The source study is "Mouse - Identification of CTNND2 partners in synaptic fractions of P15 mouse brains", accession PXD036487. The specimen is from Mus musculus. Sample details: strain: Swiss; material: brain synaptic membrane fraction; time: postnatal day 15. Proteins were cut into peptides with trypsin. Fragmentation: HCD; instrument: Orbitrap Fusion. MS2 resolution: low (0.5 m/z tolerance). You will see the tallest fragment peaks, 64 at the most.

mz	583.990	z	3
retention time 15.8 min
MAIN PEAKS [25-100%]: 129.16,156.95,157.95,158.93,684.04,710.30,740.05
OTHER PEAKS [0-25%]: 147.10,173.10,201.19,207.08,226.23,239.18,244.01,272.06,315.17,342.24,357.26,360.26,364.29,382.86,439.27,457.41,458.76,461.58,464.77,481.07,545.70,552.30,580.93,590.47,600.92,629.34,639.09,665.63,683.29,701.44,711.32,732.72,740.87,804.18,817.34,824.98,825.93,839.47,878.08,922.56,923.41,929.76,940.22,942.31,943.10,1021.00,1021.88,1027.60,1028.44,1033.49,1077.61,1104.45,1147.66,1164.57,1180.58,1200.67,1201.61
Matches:
- TGLLSVAEGKEGRHPAK	secure, 99%
Modified residues: none
Formula: C75H128N24O24
Monoisotopic mass: 1748.9533 Da
Protein match: Rho GTPase-activating protein 32 (Arhgap32, Q811P8)
Position in protein: 1804-1820
Order taken from the database: S5-V6, A7-G9, K10-H14, P15-A16
Assignments: y1-H2O+ (129.16), y1+ (147.10), b2+ (158.93), y2-NH3+ (201.19), a3+ (244.01), b3+ (272.06), y3+ (315.17), a4+ (357.26), y8++ (461.58), y11++ (590.47), y13++ (683.29), y14++ (740.05), y16++ (824.98), y8+ (922.56)